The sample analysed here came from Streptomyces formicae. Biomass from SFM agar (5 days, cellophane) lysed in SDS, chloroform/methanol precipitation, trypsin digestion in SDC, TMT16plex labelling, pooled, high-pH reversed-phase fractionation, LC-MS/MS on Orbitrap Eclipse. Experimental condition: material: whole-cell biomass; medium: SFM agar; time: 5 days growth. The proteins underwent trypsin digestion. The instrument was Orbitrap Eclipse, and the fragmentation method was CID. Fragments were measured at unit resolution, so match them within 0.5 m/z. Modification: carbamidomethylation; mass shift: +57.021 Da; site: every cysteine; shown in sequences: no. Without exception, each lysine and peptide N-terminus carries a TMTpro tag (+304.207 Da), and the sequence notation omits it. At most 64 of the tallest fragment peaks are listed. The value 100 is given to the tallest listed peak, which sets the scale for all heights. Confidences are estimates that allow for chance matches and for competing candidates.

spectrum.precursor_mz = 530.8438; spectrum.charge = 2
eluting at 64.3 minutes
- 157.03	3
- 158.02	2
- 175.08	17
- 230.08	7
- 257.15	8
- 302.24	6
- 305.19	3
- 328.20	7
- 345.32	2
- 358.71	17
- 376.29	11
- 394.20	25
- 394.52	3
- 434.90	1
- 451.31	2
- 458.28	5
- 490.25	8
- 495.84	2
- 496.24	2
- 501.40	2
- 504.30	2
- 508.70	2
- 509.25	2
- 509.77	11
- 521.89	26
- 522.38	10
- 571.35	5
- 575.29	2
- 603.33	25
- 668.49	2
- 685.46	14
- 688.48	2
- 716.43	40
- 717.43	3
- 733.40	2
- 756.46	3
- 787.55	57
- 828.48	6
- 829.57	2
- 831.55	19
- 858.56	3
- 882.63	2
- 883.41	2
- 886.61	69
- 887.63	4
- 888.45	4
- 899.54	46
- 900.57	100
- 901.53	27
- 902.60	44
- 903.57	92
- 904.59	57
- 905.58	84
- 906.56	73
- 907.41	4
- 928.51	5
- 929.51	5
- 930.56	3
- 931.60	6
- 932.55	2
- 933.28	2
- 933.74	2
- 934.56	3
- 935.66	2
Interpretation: ANILAVR
Confidence: 99%
Mods: only the fixed ones
Elemental formula: C41[13C]7H86N12[15N]2O12
Error: +0.5 ppm
Bond coverage: 6 of 6
Protein: Neopullulanase / Maltodextrin glucosidase (KY5_2221c, A0A291Q692)
Residues: 519-525
Species: Streptomyces formicae
Observed mass: 1059.673 Da
Stretches of unproven order: none
Peaks accounted for:
157.03	y1-H2O
175.08	y1
257.15	y2-NH3
328.20	y3-NH3
376.29	b1
458.28	y4
490.25	b2
521.89	precursor-H2O++
571.35	y5
603.33	b3
668.49	y6-NH3
685.46	y6
716.43	b4
717.43	b4 13C
787.55	b5
858.56	a6
886.61	b6
887.63	b6 13C